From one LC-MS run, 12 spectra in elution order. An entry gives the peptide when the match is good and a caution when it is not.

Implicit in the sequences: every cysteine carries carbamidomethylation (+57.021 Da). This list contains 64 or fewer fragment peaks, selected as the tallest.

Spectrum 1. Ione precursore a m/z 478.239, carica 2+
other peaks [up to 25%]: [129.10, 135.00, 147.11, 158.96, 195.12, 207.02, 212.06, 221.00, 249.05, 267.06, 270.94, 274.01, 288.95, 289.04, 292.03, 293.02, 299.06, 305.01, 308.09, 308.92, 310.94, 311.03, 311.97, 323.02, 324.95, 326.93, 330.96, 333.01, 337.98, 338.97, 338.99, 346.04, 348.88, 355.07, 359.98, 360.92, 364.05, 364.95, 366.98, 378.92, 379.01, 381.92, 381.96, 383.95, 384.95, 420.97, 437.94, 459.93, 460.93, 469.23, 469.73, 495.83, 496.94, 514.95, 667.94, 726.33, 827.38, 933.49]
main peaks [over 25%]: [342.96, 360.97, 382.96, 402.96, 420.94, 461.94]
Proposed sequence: KTLEDEAK, carrying a sodium ion in place of a proton (+21.982 Da) at an undetermined site - 30%
Annotation: 147.11 (y1), 726.33 (y6), 827.38 (y7), 129.10 (y1-H2O), 469.23 (parent-H2O^2), 469.73 (parent-NH3^2)

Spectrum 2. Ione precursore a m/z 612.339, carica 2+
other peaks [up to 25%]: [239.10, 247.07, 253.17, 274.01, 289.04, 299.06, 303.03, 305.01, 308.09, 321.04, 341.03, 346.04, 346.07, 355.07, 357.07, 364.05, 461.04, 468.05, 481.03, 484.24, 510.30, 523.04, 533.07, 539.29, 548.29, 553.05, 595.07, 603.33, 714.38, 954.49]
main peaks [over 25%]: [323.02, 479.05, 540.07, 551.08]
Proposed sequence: none found

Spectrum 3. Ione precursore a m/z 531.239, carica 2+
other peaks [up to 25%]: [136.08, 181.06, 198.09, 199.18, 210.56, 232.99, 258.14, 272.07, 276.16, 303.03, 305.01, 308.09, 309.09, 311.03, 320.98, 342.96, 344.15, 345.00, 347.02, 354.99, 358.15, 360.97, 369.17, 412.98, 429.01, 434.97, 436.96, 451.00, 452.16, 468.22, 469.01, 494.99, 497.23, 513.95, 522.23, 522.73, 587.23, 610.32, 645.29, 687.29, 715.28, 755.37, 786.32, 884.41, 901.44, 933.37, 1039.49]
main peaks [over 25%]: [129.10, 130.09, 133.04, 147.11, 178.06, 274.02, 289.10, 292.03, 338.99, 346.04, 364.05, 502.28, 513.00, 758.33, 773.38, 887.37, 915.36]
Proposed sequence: no confident match

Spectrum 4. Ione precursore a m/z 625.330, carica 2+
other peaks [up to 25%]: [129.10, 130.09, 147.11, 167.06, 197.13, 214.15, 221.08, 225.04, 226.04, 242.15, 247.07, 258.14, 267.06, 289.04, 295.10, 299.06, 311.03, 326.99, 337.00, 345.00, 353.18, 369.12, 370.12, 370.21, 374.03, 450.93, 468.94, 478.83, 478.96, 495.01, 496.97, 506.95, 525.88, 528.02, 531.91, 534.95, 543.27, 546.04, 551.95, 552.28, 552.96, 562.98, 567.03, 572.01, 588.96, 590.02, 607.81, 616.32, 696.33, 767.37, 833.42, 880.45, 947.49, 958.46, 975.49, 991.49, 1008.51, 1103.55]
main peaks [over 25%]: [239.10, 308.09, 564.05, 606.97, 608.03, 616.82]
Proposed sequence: QLQLAQEAAQK plus a sodium ion in place of a proton (+21.982 Da), site not determined - 90%
Annotation: 147.11 (y1), 696.33 (y6), 767.37 (y7), 880.45 (y8), 1008.51 (y9), 242.15 (b2), 370.21 (b3), 833.42 (b7), 975.49 (b9), 1103.55 (b10), 129.10 (y1-H2O), 130.09 (y1-NH3), 258.14 (y2-NH3), 991.49 (y9-NH3), 353.18 (b3-NH3), 958.46 (b9-NH3), 214.15 (a2), 947.49 (a9), 616.32 (parent-H2O^2), 616.82 (parent-NH3^2)

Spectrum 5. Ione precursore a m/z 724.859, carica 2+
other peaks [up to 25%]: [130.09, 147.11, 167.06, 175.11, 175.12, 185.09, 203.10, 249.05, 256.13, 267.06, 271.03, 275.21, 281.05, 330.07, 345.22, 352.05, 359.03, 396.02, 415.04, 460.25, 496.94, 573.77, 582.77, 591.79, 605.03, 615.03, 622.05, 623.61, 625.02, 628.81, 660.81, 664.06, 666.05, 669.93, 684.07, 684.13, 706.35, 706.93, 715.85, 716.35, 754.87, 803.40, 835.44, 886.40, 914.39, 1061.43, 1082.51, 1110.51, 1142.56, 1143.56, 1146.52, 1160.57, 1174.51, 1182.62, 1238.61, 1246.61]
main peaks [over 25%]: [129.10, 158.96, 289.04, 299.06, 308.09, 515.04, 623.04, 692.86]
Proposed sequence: TTAENEFVM[Oxidation]LKK and a sodium ion in place of a proton (+21.982 Da), position not fixed by the fragments - 40%
Annotation: 147.11 (y1), 275.21 (y2), 1246.61 (y10), 203.10 (b2), 914.39 (b8), 1061.43 (b9), 1174.51 (b10), 129.10 (y1-H2O), 130.09 (y1-NH3), 1182.62 (y10-CH4SO), 185.09 (b2-H2O), 256.13 (b3-H2O), 1110.51 (b10-CH4SO), 1238.61 (b11-CH4SO), 175.11 (a2), 886.40 (a8), 1146.52 (a10), 692.86 (parent-CH4SO^2), 715.85 (parent-H2O^2), 716.35 (parent-NH3^2)

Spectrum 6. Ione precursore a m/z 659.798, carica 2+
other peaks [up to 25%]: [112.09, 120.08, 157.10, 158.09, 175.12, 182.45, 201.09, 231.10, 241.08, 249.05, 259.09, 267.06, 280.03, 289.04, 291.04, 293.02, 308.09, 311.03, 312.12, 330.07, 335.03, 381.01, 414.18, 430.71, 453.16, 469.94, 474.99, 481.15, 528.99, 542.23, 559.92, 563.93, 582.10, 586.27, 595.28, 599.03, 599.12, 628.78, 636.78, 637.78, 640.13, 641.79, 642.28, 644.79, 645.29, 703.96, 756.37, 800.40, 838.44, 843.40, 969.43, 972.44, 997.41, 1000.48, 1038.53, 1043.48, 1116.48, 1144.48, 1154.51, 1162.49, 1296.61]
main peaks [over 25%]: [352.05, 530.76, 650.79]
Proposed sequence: no reliable match

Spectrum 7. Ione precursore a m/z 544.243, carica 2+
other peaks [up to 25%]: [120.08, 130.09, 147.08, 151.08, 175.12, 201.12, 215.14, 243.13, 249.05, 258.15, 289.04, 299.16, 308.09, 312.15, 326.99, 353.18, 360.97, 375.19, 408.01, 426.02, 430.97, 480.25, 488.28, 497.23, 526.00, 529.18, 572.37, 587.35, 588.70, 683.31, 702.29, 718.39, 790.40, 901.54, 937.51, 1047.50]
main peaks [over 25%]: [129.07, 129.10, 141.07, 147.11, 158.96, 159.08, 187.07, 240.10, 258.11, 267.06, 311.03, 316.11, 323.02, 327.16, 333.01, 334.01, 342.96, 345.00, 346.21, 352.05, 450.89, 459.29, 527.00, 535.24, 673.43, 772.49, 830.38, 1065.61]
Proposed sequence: EQFWEQAK with a sodium ion in place of a proton (+21.982 Da); the site is not settled - 90%
Annotation: 147.11 (y1), 346.21 (y3), 497.23 (y4), 683.31 (y5), 830.38 (y6), 258.11 (b2), 129.10 (y1-H2O), 130.09 (y1-NH3), 201.12 (y2-NH3), 240.10 (b2-H2O), 535.24 (parent-H2O^2), 120.08 (immonium F)

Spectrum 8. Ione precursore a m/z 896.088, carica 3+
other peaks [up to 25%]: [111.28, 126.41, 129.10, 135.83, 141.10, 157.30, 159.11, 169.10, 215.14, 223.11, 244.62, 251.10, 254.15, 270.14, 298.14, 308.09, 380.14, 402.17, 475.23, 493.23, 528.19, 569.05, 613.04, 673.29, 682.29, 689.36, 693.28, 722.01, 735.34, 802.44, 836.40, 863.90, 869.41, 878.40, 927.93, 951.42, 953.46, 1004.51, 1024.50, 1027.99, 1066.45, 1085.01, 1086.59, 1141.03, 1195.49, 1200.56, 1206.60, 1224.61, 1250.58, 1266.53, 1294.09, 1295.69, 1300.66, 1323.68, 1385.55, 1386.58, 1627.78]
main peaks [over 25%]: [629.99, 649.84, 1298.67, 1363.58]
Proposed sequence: no peptide assigned

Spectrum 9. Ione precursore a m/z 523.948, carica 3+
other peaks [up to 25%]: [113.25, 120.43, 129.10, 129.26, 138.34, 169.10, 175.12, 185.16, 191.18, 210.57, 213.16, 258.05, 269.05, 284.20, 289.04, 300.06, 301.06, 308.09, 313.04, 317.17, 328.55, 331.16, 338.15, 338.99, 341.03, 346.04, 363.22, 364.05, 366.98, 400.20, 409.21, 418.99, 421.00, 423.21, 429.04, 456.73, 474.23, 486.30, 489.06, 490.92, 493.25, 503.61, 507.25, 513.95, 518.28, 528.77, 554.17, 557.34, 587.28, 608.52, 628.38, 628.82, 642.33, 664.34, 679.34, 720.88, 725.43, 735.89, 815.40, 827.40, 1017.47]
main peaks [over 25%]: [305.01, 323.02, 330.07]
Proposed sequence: VLALPEPSPAAPTLR + a calcium ion in place of two protons (+37.947 Da) (site open) - 90%
Annotation: 175.12 (y1), 486.30 (y4), 557.34 (y5), 628.38 (y6), 725.43 (y7), 363.22 (y7^2), 587.28 (y11^2), 679.34 (y13^2), 735.89 (y14^2), 490.92 (y14^3), 213.16 (b2), 284.20 (b3), 827.40 (b8-H2O), 185.16 (a2)

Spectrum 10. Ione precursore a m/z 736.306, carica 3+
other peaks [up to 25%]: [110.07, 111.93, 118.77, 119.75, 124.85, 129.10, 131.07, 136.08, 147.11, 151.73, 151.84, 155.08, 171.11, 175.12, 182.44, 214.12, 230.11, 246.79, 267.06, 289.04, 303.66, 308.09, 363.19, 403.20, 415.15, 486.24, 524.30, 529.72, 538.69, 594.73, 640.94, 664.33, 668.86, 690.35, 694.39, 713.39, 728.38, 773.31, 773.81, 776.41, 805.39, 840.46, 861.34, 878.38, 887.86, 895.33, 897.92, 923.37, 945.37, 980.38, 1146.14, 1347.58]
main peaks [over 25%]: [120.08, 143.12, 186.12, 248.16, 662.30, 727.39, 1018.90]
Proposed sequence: GLFDEEMNEILTDPSDDTK plus a calcium ion in place of two protons (+37.947 Da), site not determined - 40%
Annotation: 147.11 (y1), 248.16 (y2), 363.19 (y3), 662.30 (y6), 878.38 (y8), 887.86 (y15^2), 945.37 (y16^2), 1018.90 (y17^2), 171.11 (b2), 129.10 (y1-H2O), 861.34 (y8-NH3), 143.12 (a2), 415.15 (DPSD internal), 120.08 (immonium F)

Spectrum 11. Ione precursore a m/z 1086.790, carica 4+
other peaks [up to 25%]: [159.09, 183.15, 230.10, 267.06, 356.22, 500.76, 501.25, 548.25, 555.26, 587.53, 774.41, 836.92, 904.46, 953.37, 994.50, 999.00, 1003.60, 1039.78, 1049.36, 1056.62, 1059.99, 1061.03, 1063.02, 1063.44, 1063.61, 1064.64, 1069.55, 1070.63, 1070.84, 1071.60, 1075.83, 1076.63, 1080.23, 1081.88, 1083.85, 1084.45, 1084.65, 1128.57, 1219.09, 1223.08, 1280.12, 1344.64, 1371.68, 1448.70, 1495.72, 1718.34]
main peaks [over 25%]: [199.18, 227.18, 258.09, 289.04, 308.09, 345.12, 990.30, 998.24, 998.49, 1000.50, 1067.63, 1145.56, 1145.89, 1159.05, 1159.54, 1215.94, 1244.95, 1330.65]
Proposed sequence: LLEPCSPIPILTDAHELQPQAEGIQEAGWQPEAGTEALGR + a sodium ion in place of a proton (+21.982 Da) (site open) - 40%
Annotation: 774.41 (y8), 1000.50 (y10), 500.76 (y10^2), 1128.57 (y11), 1371.68 (y13), 1159.05 (y22^2), 1223.08 (y23^2), 1145.56 (y32^3), 227.18 (b2), 356.22 (b3), 199.18 (a2), 345.12 (PCS internal), 555.26 (PCSPI internal), 159.09 (immonium W), 501.25 (y10^2 13C), 1145.89 (y32^3 13C), 1159.54 (y22^2 13C)

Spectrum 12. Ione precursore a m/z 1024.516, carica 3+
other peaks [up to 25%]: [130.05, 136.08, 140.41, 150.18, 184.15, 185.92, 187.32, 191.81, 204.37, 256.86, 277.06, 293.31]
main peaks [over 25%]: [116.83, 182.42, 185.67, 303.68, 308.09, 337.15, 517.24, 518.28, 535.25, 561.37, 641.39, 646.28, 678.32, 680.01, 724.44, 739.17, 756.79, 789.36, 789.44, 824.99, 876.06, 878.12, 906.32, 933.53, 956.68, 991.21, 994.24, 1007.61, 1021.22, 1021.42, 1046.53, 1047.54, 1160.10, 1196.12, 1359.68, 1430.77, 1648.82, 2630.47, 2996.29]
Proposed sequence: EPQPTEAPGPDHVDAVSALLEQTAVELEK with an M+1 precursor - 60%
Annotation: 518.28 (y4), 789.44 (y7), 1046.53 (y9), 1430.77 (y13), 678.32 (b13^2), 337.15 (b3-H2O), 535.25 (b5-H2O), 1047.54 (y9 13C)

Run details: Taxonomy: Mus musculus. Recorded for this sample: strain: N2a; material: cell lysate; treatment: IgG control pull-down; medium: DMEM with 10% fetal bovine serum; extract: co-immunoprecipitation, in-gel trypsin digest. Enzyme: trypsin. Instrument = Q Exactive; fragmentation = HCD.